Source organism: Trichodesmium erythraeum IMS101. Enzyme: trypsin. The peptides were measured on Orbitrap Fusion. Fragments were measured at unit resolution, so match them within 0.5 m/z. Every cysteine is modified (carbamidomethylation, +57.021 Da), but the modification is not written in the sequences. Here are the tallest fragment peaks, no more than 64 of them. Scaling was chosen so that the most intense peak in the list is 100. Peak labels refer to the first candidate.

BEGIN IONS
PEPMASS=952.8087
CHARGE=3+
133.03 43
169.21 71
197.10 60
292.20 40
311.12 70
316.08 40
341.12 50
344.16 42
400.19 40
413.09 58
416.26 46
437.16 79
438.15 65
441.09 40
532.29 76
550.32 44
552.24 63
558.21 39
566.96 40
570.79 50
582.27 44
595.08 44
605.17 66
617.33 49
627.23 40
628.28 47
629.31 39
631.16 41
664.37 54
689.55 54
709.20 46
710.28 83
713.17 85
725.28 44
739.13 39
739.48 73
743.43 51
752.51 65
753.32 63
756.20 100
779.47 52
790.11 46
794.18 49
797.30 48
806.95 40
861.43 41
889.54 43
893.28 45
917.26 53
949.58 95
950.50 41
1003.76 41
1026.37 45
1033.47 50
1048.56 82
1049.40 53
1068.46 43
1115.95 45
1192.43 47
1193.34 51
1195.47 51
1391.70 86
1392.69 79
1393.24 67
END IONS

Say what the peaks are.
y5 at 664.37 | y6 +D at 779.47 | y8 +GL at 949.58 | y9 +V at 1048.56 | y10 +F at 1195.47 | y12 +PV at 1391.70 | b2 +WE at 316.08 | b5 +LAQ at 628.28 | b6 +Q at 756.20 | b9 +CFE at 1192.43 | y8 M+1 at 950.50 | y9 M+1 at 1049.40 | y12 M+1 at 1392.69

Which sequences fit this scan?
WELAQQCFECLPVFVGLDLLQYK (0.99)

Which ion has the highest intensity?
You are looking at b6 at m/z 756.20, which corresponds to the first 6 residues (WELAQQ), charge 1+.

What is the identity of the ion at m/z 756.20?
Ion: b6. m/z: 756.20. Corresponds to the first 6 residues (WELAQQ), charge 1+.